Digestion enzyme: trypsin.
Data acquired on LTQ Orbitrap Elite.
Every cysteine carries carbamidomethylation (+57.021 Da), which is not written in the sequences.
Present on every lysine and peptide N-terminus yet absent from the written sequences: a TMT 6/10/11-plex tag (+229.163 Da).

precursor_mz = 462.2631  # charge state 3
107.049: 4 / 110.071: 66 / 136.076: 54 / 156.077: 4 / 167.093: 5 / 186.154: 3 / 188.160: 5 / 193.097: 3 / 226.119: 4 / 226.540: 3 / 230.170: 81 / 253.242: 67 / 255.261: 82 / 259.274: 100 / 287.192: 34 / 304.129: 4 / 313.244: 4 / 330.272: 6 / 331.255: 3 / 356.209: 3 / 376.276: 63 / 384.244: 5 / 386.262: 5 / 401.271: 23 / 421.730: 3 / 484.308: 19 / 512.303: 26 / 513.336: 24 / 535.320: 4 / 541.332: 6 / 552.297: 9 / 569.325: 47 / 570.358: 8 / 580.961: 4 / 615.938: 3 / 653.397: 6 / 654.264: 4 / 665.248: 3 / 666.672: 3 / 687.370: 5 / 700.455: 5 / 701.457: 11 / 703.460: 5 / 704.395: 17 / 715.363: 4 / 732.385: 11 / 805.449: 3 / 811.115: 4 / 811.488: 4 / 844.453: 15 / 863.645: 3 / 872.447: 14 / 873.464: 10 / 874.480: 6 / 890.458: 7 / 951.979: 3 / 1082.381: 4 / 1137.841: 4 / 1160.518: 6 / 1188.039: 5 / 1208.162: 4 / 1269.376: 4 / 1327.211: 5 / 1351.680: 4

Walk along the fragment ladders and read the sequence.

The precursor appears at m/z 462.2631 with charge 3+; its neutral mass is 1383.767 Da.

The y ladder begins at 19.018 (water plus a proton) and is read from the C-terminus:
y1 376.276: +357.258 = K(+229.16)
y2 513.336: +137.060 = H
y3 570.358: +57.022 = G
y4 653.397: +83.039 = T(-18.01)
The last y ion falls 731.38 short of MH+, which corresponds to a gap that this step does not resolve

From a start of one proton (1.007), the b ions read from the N-terminal end:
b1 287.192: +286.185 = G with the terminal +229.16
b2 384.244: +97.052 = P
b3 512.303: +128.059 = Q
b4 569.325: +57.022 = G
b5 732.385: +163.060 = Y
b? 872.447: +140.062 = a gap that this step does not resolve
Between the last b ion and the whole peptide (MH+ - H2O): 494.32 = a mass that would fit H + K(+229.16)

It matches GPQGYT[-18.0106]GHK, which is 1383.766 Da by calculation.

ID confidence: 0.90
Fragment assignments:
- 110.071: imm H
- 136.076: imm Y
- 226.119: int(PQ)
- 230.170: whole tag
- 287.192: b1
- 304.129: int(GYT[-18.0106])
- 376.276: y1
- 384.244: b2
- 484.308: a3
- 512.303: b3
- 513.336: y2
- 541.332: a4
- 552.297: b4-NH3
- 569.325: b4
- 570.358: y3
- 653.397: y4
- 704.395: a5
- 715.363: b5-NH3
- 732.385: b5
- 844.453: a7
- 872.447: b7